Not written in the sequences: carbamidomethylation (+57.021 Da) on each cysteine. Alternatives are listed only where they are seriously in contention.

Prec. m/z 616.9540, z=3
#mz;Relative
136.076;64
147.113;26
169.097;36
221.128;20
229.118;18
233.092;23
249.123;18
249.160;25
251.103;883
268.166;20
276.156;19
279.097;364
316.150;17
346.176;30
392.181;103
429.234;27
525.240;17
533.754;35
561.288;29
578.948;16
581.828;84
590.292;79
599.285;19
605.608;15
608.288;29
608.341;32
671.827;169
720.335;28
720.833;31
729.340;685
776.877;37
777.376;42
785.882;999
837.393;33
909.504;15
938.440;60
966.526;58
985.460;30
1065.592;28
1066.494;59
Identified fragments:
147.113 y1 +K
276.156 y2 +E
837.393 y6
938.440 y7 +T
1066.494 y8 +Q
533.754 y8^2
590.292 y9^2 +I
671.827 y10^2 +Y
729.340 y11^2 +D
785.882 y12^2 +I
279.097 b2 +DY
392.181 b3 +I
525.240 y8-NH3^2
720.335 y11-H2O^2
720.833 y11-NH3^2
776.877 y12-H2O^2
777.376 y12-NH3^2
251.103 a2
229.118 int(ID)
136.076 imm. Y
Best candidate: DYIDYIQTSCWKEK - 99%
Modifications: only the fixed ones
Calculated monoisotopic mass: 1847.8400 Da
Bonds covered: 9 of 13
Precursor neutral mass: 1847.840 Da
Order taken from the database: D1-Y2, S9-K12

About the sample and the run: Recorded for this sample: run type: standard. The technique used to fragment the peptides was HCD. No biological sample was used; the peptides were synthesised.